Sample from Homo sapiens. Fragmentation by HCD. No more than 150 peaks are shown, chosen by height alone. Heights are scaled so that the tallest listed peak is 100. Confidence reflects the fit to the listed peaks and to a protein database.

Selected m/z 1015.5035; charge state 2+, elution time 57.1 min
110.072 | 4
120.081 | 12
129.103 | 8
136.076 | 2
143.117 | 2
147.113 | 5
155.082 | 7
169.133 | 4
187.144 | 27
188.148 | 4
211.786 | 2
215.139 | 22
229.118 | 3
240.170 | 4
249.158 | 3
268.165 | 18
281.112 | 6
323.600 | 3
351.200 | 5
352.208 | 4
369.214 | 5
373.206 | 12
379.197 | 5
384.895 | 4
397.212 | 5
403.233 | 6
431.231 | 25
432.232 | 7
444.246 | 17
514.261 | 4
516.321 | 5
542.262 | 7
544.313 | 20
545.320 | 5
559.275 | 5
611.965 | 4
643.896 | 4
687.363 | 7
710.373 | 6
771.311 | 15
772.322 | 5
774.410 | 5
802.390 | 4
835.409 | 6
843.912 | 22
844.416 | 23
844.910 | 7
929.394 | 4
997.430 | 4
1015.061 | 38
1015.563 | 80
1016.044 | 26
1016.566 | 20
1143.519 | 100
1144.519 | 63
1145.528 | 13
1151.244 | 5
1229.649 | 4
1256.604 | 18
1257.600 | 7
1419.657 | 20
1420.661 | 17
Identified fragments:
y10 1143.519
y10 iso1 1144.519
a2 187.144
internal PGIY 431.231
y15++ iso1 844.416
y15++ 843.912
b2 215.139
internal PGIYI 544.313
y12 1419.657
y11 1256.604
internal PGI 268.165
y4 444.246
y12 iso1 1420.661
y10 iso2 1145.528
y3 373.206
y1-H2O 129.103
y6 687.363
y11 iso1 1257.600
internal PG 155.082
y15++ iso2 844.910
internal PGIY iso1 432.232
y15-NH3++ 835.409
b7 774.410
y1 147.113
internal PGIYI iso1 545.320
y5 559.275
y7 802.390
a2 iso1 188.148
imm(Y) 136.076
Candidates: {"TIEPGIYIPEDDKDAPEK": 0.99}
Precursor mass error: +1.6 ppm; Share of listed intensity explained: 62%; Bonds covered: 11 of 17; Protein match: Xaa-Pro aminopeptidase 3 (XPNPEP3, Q9NQH7); Protein positions: 449-466; Observed mass: 2028.992 Da